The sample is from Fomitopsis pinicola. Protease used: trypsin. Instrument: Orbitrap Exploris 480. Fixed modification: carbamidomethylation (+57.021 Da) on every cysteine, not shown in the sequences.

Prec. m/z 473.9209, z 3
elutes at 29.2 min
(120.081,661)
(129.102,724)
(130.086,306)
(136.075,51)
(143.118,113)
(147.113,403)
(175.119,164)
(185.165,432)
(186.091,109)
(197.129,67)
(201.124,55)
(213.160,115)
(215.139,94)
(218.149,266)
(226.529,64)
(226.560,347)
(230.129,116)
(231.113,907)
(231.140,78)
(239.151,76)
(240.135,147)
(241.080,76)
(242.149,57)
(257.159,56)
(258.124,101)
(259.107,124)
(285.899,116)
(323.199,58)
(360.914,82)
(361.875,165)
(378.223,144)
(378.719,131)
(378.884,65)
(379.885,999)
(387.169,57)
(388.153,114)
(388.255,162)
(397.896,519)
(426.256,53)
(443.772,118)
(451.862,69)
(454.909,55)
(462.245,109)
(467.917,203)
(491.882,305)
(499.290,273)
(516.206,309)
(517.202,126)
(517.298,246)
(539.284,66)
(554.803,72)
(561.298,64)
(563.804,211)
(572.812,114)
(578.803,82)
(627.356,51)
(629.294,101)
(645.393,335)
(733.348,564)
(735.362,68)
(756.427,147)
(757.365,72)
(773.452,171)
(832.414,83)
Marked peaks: 147.113 (y1+), 218.149 (y2+), 388.255 (y4+), 517.298 (y5+), 645.393 (y6+), 323.199 (y6++), 773.452 (y7+), 443.772 (y8++), 572.812 (y10++), 129.102 (y1-H2O+), 130.086 (y1-NH3+), 201.124 (y2-NH3+), 499.290 (y5-H2O+), 756.427 (y7-NH3+), 378.223 (y7-H2O++), 378.719 (y7-NH3++), 563.804 (y10-H2O++), 258.124 (b2-H2O+), 259.107 (b2-NH3+), 387.169 (b3-H2O+), 388.153 (b3-NH3+), 516.206 (b4-H2O+), 629.294 (b5-H2O+), 467.917 (parent-H2O+++), 242.149 (internal IQ), 257.159 (internal QK), 120.081 (F immonium)
Top hit: QFEEIQKEGLAK, probability 0.99
Molecular formula: C63H102N16O21
Calculated monoisotopic mass: 1418.7405 Da
Intensity explained: 46%
Bond coverage: 8 of 11
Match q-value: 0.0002